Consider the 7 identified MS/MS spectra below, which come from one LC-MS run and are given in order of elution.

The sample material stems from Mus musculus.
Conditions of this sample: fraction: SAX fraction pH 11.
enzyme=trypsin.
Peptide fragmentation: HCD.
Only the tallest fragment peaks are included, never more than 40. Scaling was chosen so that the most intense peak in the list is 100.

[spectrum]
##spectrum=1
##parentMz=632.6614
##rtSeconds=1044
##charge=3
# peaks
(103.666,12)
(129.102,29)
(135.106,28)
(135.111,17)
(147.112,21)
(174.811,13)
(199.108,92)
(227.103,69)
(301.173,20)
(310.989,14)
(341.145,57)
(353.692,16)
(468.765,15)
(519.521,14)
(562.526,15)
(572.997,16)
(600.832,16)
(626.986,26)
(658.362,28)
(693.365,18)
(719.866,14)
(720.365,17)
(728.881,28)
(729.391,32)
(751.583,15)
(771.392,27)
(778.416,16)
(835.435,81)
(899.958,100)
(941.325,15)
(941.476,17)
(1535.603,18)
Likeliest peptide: PENVASRSGAPTAGPGSRGK
Confidence: 90%
Modified residues: none
Calculated mass: 1894.9609 Da
Share of listed intensity explained: 69%
Taxon: Mus musculus
Neutral mass: 1894.962 Da
Labelled peaks: 129.102: y1-H2O, 147.112: y1, 199.108: a2, 227.103: b2, 301.173: y6++, 341.145: b3, 626.986: p-NH3+++, 658.362: y7, 693.365: y15++, 720.365: y16-NH3++, 728.881: y16++, 729.391: y8, 778.416: y17++, 835.435: y18++, 899.958: y19++

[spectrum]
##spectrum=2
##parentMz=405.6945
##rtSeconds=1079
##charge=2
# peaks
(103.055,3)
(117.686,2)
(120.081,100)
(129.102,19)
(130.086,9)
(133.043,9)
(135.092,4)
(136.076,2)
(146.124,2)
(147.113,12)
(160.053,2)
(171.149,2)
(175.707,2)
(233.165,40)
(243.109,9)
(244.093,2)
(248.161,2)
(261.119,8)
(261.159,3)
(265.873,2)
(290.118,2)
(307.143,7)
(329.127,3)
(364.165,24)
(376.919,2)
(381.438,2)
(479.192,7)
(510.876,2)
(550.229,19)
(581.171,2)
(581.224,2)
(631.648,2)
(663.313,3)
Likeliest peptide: FIADGC[+57.0215]K
Confidence: 99%
Modified residues: carbamidomethylation on C6
Calculated mass: 809.3742 Da
Share of listed intensity explained: 83%
Taxon: Mus musculus
Neutral mass: 809.374 Da
Labelled peaks: 120.081: imm F, 129.102: y1-H2O, 130.086: y1-NH3, 133.043: imm C(cam), 147.113: y1, 233.165: a2, 244.093: internal-ADG, 261.159: b2, 290.118: y2-NH3, 307.143: y2, 364.165: y3, 479.192: y4, 550.229: y5, 663.313: y6

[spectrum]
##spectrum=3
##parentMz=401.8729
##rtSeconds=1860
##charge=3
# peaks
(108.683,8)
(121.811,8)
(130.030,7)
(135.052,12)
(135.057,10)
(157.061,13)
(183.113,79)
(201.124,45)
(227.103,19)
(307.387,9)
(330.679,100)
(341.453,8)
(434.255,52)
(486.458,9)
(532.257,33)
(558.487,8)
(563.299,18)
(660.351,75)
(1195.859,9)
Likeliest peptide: EVLSDPEMRK
Confidence: 90%
Modified residues: none
Calculated mass: 1202.5965 Da
Share of listed intensity explained: 59%
Taxon: Mus musculus
Neutral mass: 1202.597 Da
Labelled peaks: 201.124: a2, 227.103: internal-PE, 330.679: y5++, 434.255: y3, 563.299: y4, 660.351: y5

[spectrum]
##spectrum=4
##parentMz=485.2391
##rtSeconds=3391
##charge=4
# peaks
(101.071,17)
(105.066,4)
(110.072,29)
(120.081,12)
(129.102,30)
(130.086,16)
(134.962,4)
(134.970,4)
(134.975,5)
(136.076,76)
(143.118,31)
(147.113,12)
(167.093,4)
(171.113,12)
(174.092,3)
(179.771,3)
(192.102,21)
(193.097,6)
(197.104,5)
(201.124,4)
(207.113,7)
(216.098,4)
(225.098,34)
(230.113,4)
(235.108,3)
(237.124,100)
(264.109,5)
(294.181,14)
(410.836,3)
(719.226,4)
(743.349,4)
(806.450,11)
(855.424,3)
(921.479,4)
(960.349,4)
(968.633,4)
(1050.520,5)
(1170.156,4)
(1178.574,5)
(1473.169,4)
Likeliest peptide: TYAVSHTQEDLNREFK
Confidence: 90%
Modified residues: none
Calculated mass: 1936.9279 Da
Share of listed intensity explained: 82%
Taxon: Mus musculus
Neutral mass: 1936.927 Da
Labelled peaks: 101.071: imm Q, 110.072: imm H, 120.081: imm F, 129.102: y1-H2O, 130.086: y1-NH3, 136.076: imm Y, 143.118: internal-AV-CO, 147.113: y1, 171.113: internal-AV, 197.104: internal-SH-CO, 207.113: internal-YA-CO, 225.098: internal-SH, 230.113: internal-TQ, 235.108: internal-YA, 237.124: a2, 294.181: y2, 806.450: y6, 921.479: y7, 1050.520: y8, 1178.574: y9

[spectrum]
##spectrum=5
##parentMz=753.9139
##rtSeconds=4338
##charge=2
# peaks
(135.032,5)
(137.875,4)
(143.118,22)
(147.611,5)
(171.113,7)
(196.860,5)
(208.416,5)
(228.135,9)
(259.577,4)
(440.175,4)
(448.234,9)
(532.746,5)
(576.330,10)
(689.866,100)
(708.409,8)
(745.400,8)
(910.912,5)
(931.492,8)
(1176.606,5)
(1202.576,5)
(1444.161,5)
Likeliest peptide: GIGFAITRDLC[+57.0215]RK
Confidence: 90%
Modified residues: carbamidomethylation on C11
Calculated mass: 1505.8137 Da
Share of listed intensity explained: 27%
Neutral mass: 1505.813 Da
Labelled peaks: 143.118: a2, 171.113: b2, 228.135: b3, 576.330: y4, 745.400: p-NH3++, 931.492: b9

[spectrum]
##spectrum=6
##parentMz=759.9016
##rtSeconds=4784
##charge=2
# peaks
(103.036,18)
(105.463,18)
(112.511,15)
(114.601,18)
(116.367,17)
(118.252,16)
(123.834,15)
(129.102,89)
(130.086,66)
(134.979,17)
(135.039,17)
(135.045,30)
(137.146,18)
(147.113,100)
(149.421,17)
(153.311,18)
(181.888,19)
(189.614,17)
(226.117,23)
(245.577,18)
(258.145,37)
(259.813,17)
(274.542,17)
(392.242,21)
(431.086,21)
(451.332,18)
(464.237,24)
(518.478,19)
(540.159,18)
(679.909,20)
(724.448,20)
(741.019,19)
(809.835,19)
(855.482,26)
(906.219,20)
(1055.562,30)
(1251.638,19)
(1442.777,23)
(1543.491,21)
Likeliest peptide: AALGRALAMAESTEK
Confidence: 90%
Modified residues: none
Calculated mass: 1517.7872 Da
Share of listed intensity explained: 40%
Taxon: Mus musculus
Neutral mass: 1517.789 Da
Labelled peaks: 129.102: y1-H2O, 130.086: y1-NH3, 147.113: y1, 258.145: y2-H2O, 464.237: y4, 724.448: b8, 855.482: b9, 1055.562: b11

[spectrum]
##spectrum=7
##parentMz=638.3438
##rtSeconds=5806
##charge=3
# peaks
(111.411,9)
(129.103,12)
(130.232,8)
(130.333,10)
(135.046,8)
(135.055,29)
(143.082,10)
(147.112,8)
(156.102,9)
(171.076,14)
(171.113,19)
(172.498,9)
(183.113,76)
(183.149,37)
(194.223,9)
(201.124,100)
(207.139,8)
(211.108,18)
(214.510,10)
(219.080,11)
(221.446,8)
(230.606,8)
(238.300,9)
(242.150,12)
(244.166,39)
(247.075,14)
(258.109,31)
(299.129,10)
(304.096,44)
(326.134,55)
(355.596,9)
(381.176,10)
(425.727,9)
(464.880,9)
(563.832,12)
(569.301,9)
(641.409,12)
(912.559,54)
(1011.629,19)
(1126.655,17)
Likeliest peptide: EVDMGLAADVGTLQRLPK
Confidence: 90%
Modified residues: none
Calculated mass: 1912.0088 Da
Share of listed intensity explained: 60%
Taxon: Mus musculus
Neutral mass: 1912.010 Da
Labelled peaks: 129.103: y1-H2O, 143.082: internal-AA, 147.112: y1, 171.113: internal-GL, 201.124: a2, 211.108: b2-H2O, 219.080: internal-DM-CO, 242.150: internal-LQ, 244.166: y2, 247.075: internal-DM, 258.109: internal-AAD, 304.096: internal-DMG, 326.134: b3-H2O, 563.832: y10++, 641.409: y5, 912.559: y8, 1011.629: y9, 1126.655: y10